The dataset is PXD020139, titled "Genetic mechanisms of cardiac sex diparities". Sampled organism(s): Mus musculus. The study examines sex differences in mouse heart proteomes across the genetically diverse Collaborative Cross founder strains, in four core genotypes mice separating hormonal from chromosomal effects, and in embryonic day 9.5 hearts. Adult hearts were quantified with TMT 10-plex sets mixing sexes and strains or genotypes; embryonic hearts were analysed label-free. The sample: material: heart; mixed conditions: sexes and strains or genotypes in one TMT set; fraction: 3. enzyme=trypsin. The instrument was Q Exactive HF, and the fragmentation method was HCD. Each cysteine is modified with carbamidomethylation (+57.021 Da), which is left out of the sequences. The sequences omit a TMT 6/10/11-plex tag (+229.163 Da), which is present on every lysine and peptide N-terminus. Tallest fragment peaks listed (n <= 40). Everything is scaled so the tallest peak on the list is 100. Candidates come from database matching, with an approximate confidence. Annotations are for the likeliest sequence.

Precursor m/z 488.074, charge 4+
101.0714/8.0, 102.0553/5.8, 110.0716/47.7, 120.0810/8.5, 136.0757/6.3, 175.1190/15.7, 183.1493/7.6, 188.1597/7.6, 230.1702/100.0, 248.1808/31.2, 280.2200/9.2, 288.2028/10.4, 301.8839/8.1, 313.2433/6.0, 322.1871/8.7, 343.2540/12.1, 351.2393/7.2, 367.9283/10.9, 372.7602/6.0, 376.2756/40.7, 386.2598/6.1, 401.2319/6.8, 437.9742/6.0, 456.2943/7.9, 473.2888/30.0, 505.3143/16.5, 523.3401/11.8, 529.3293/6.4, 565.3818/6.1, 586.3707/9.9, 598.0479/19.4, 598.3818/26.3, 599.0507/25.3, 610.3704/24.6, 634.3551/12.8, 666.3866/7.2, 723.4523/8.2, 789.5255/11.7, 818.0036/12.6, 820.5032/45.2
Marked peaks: 376.28 -> y1 +K; 523.34 -> y2 +F; 610.37 -> y3 +S; 723.45 -> y4 +L; 820.50 -> y5 +P; 351.24 -> b2++ +KN; 565.38 -> b4++ +AK; 120.08 -> Imm-F; 230.17 -> tag ion
Plausible peptides:
* KNAKPLSFK, very high, 99%
PTMs: only the fixed ones; Molecular formula: C80[13C]16H161N17[15N]4O20; Theoretical neutral mass: 1948.2645 Da; Intensity explained: 38%; Bond coverage: 6 of 8; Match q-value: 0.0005; Protein match: Peptidyl-prolyl cis-trans isomerase FKBP3 (Fkbp3, Q62446); Location: 157-165; Protein's organism: Mus musculus; Order taken from the database: K1-N2, A3-K4